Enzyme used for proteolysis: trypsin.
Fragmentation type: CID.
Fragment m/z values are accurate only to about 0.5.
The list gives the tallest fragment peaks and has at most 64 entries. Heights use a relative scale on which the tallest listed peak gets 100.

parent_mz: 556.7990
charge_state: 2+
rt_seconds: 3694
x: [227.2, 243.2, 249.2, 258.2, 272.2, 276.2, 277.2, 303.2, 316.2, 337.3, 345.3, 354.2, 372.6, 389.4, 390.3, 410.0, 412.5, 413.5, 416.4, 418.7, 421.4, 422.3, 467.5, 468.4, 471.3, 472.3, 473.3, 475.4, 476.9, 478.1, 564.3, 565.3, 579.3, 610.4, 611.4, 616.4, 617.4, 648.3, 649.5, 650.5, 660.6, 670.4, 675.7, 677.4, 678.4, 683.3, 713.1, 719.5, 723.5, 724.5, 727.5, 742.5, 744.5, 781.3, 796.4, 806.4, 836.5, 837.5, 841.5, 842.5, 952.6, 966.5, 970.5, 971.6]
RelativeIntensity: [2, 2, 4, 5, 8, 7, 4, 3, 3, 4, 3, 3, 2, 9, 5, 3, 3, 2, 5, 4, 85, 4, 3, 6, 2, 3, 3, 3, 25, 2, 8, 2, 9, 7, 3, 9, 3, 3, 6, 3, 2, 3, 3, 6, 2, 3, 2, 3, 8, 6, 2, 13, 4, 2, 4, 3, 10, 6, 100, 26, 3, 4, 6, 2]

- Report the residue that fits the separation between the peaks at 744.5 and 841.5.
  Gap of 97.0 observed, consistent with residue mass 97.1 for proline (P).

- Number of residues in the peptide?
  Residue count: 10.

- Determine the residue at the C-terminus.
  Lysine, written K.

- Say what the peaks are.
  258.2 -> y(2)-H2O, 272.2 -> b(3), 276.2 -> y(2), 389.4 -> y(3), 421.4 -> y(7)++, 476.9 -> y(8)-H2O++, 616.4 -> y(5), 617.4 -> y(5) isotope, 724.5 -> b(7), 727.5 -> y(6)-NH3, 744.5 -> y(6), 841.5 -> y(7), 842.5 -> y(7) isotope, 952.6 -> y(8)-H2O, 966.5 -> b(9), 970.5 -> y(8), 971.6 -> y(8) isotope

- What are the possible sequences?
  1. AAEPQNLIEK (confidence 99%)

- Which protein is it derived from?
  rRNA methyltransferase (B9G79_15000, A0A1Z3NBE0, Bdellovibrio bacteriovorus), residues 121 to 130.

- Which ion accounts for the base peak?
  m/z 841.5, ion y(7), the last 7 residues (PQNLIEK), charge 1+.